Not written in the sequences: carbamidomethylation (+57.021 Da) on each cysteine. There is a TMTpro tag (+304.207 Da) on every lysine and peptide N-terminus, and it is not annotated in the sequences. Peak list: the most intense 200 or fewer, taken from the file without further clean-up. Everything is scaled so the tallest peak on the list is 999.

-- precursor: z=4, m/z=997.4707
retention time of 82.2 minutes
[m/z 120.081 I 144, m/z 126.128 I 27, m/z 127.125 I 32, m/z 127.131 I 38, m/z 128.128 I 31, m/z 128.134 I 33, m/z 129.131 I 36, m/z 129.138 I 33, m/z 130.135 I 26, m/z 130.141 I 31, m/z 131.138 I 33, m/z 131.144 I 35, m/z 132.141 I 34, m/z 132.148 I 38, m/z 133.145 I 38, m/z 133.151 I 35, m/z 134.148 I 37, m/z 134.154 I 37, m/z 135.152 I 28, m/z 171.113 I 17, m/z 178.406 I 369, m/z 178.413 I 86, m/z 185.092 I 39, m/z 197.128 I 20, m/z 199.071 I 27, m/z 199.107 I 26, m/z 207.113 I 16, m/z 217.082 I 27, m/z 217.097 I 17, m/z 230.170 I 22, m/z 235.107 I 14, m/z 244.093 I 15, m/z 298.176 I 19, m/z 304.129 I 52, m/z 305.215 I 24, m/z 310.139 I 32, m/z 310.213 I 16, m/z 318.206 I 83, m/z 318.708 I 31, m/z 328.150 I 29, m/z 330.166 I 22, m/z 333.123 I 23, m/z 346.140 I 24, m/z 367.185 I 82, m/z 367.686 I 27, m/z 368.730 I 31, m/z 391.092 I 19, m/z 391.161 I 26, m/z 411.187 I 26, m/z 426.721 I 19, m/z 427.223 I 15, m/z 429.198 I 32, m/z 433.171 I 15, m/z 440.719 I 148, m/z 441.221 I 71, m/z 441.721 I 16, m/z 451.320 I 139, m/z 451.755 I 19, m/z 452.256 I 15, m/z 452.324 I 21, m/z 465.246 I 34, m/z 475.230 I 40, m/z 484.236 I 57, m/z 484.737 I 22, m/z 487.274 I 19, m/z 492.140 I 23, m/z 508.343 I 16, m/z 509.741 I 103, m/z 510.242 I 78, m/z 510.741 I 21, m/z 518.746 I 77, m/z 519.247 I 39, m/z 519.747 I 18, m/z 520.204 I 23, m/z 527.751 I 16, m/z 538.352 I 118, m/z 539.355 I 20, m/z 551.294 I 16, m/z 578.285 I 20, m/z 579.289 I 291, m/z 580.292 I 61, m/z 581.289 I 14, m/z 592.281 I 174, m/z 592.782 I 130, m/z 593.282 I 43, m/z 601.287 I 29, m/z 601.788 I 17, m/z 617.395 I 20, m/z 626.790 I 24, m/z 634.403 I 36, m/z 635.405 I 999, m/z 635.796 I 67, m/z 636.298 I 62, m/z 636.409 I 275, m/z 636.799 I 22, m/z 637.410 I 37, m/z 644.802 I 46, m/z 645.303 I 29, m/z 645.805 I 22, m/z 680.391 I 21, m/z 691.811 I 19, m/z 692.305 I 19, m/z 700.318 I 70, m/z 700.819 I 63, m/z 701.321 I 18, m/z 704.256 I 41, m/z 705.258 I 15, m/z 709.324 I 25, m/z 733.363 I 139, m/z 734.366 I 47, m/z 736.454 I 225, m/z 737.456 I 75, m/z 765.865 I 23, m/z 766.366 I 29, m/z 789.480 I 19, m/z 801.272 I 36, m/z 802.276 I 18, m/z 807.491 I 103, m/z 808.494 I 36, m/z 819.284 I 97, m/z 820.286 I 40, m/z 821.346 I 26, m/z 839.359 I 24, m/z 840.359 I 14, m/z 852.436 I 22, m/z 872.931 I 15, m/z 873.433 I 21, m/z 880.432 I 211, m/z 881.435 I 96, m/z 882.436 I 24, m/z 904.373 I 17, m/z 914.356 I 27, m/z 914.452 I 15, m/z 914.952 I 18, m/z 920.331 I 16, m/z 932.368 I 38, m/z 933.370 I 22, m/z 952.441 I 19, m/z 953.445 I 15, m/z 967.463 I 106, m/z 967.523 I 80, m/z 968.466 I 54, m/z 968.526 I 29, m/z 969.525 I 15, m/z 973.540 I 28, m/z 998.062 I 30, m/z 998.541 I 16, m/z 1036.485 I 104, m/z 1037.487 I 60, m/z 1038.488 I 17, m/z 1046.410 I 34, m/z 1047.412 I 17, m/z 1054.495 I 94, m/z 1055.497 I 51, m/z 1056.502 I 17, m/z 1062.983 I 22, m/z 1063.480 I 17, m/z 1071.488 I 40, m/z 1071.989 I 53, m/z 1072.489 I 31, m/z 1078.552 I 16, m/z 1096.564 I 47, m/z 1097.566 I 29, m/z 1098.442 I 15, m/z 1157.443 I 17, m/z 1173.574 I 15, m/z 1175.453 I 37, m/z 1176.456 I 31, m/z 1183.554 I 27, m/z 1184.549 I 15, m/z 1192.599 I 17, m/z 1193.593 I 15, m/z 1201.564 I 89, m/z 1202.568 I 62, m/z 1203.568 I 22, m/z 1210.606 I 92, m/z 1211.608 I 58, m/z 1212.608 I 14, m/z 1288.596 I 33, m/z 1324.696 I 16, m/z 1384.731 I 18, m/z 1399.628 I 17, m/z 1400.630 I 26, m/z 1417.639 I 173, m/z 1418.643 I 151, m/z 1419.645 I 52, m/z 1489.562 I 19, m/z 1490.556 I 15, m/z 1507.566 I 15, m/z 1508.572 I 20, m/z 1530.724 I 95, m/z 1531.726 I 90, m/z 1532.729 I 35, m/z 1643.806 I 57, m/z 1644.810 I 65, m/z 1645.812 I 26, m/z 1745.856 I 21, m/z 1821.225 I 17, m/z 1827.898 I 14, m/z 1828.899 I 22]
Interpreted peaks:
y1	451.32
y2	538.35
y3	635.41
y3^2	318.21
y4	736.45
y4^2	368.73
y5	807.49
y6	967.52
y7	1096.56
y8	1210.61
y16^2	1071.49
b1	465.25
b2	579.29
b4	733.36
b5	880.43
b6	967.46
b7	1054.50
b8	1201.56
b9	1288.60
b10	1417.64
b11	1530.72
b12	1643.81
y3-H2O	617.40
y5-H2O	789.48
y7-H2O	1078.55
y8-H2O	1192.60
y16-NH3^2	1062.98
b7-H2O	1036.49
b8-H2O	1183.55
b10-H2O	1399.63
b14-H2O	1827.90
a2	551.29
a5	852.44
a8	1173.57
int. TP-CO	171.11
int. PS	185.09
int. SE-H2O	199.07
int. TP	199.11
int. FS-CO	207.11
int. SE	217.08
int. FS-H2O	217.10
int. FS	235.11
int. NE	244.09
int. PTE-H2O	310.14
int. PTE	328.15
int. SEI	330.17
int. CAT	333.12
int. CDD	391.09
int. TPTE	429.20
int. TCDD	492.14
int. PTETCD	704.26
immonium F	120.08
cleaved tag	305.22
reporter ion	126.13
reporter ion	127.13
reporter ion	127.13
reporter ion	128.13
reporter ion	128.13
reporter ion	129.13
reporter ion	129.14
reporter ion	130.14
reporter ion	130.14
reporter ion	131.14
reporter ion	131.14
reporter ion	132.14
reporter ion	132.15
reporter ion	133.15
reporter ion	133.15
reporter ion	134.15
reporter ion	134.15
reporter ion	135.15
y3^2 M+1	318.71
y1 M+1	452.32
y2 M+1	539.36
b2 M+1	580.29
y3 M+1	636.41
y3 M+2	637.41
int. PTETCD M+1	705.26
b4 M+1	734.37
y4 M+1	737.46
y5 M+1	808.49
b5 M+1	881.44
b5 M+2	882.44
b6 M+1	968.47
y6 M+1	968.53
y6 M+2	969.53
b7-H2O M+1	1037.49
b7-H2O M+2	1038.49
b7 M+1	1055.50
b7 M+2	1056.50
y16-NH3^2 M+1	1063.48
y16^2 M+1	1071.99
y16^2 M+2	1072.49
y7 M+1	1097.57
b8-H2O M+1	1184.55
y8-H2O M+1	1193.59
b8 M+1	1202.57
b8 M+2	1203.57
y8 M+1	1211.61
y8 M+2	1212.61
b10-H2O M+1	1400.63
b10 M+1	1418.64
b10 M+2	1419.65
b11 M+1	1531.73
b11 M+2	1532.73
b12 M+1	1644.81
b12 M+2	1645.81
b14-H2O M+1	1828.90
Likeliest peptide: CNPGFSSFSEIITTPTETCDDINECATPSK (prob. 99%)
Modified residues: only the fixed ones
Calculated monoisotopic mass: 3985.8517 Da
Precursor mass error: +0.5 ppm
Explained intensity: 65%
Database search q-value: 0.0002
From protein: Adhesion G protein-coupled receptor E5 (ADGRE5, P48960)
Organism: Homo sapiens
Neutral mass: 3985.854 Da

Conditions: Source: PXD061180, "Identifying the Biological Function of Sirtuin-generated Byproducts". The biological material was derived from Homo sapiens. Experimental condition: strain: HCT116; material: cell lysate; extract: soluble fraction after 48-58 °C heat gradient; multiplexed treatments: water control, O-acetyl-ADP-ribose, ADP-ribose, nicotinamide, NAD, AMP (1 mM each). enzyme=trypsin. Tandem mass spectra were obtained on Orbitrap Fusion Lumos by means of HCD fragmentation.